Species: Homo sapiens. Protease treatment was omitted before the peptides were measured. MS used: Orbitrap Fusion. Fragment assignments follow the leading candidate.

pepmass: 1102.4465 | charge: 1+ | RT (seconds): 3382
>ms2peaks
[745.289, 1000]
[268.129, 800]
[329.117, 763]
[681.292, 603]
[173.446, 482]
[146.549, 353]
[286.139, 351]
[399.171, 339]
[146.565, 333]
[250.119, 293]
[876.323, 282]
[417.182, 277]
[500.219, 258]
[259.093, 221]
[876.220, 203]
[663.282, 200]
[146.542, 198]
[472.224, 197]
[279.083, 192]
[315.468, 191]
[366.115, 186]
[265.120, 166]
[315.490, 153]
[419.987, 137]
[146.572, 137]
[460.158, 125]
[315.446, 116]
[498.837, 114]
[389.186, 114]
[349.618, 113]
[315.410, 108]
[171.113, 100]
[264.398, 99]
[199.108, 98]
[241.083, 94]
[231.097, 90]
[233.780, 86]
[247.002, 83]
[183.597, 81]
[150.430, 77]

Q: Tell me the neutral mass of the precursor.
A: By the relation M = (m/z − 1.00728) × 1, M is 1101.439 Da.

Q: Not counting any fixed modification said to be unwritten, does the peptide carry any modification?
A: Yes, it has oxidation on M8.

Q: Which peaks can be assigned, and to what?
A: 329.117: y2, 460.158: y3, 745.289: y6, 259.093: b2, 265.120: y2-CH4SO, 681.292: y6-CH4SO, 231.097: a2, 268.129: int. PTS-H2O, 286.139: int. PTS, 366.115: int. SMM[+15.9949], 417.182: int. PTSM

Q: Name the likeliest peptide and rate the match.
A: EEVPTSMM[+15.9949]Y, high, 95%

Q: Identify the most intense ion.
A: The ion observed at m/z 745.289 is y6. It represents the last 6 residues (PTSMMY), charge 1+.

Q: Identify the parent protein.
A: 1-phosphatidylinositol 4,5-bisphosphate phosphodiesterase gamma-1 (PLCG1, P19174), residues 473 to 481.

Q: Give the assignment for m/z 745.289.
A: The peak at m/z 745.289 is assigned to y6, which represents the last 6 residues (PTSMMY), charge 1+.

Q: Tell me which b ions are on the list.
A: b2.